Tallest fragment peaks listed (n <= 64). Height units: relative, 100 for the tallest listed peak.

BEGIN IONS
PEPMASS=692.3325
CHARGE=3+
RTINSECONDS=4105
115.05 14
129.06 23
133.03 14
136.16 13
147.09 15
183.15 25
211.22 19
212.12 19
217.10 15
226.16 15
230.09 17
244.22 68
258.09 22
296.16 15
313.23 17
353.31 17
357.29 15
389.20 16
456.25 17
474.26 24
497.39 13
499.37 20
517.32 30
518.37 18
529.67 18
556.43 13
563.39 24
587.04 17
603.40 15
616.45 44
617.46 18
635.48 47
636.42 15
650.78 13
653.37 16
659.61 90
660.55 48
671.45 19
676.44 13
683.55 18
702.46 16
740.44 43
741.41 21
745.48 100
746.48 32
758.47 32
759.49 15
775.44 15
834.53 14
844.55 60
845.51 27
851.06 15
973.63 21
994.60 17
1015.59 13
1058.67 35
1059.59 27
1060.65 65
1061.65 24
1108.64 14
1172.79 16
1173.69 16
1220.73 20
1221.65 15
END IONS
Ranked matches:
  QAIGSVDSPC(+57.02)SEVEVC(+57.02)LPK - near certain
PTMs: carbamidomethylation on C10 and carbamidomethylation on C16
Chemical formula: C86H143N23O32S2
Theoretical neutral mass: 2073.9711 Da
Precursor error: +2.2 ppm
Bonds covered: 14 of 18
From protein: Micronemal protein 1 (MIC1, O00834)
Taxon: Toxoplasma gondii
Order not shown by the fragments: Q1-I3, G4-V6
Marked peaks: 147.09 y(1)+; 244.22 y(2)+; 357.29 y(3)+; 517.32 y(4)+; 616.45 y(5)+; 745.48 y(6)+; 844.55 y(7)+; 973.63 y(8)+; 1060.65 y(9)+; 1220.73 y(10)+; 659.61 y(11)++; 313.23 b(3)+; 556.43 b(6)+; 671.45 b(7)+; 758.47 b(8)+; 1015.59 b(10)+; 183.15 b(2)-NH3+; 353.31 b(4)-NH3+; 653.37 b(7)-H2O+; 740.44 b(8)-H2O+; 851.06 b(16)-H2O++; 499.37 y(4)-H2O+ or b(10)-H2O++; 617.46 y(5)+ isotope; 746.48 y(6)+ isotope; 759.49 b(8)+ isotope; 845.51 y(7)+ isotope; 1061.65 y(9)+ isotope; 1221.65 y(10)+ isotope

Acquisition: Sample origin: Toxoplasma gondii. The enzyme used for digestion was trypsin. MS/MS acquired on Orbitrap Eclipse. Fragments were measured at unit resolution, so match them within 0.5 m/z.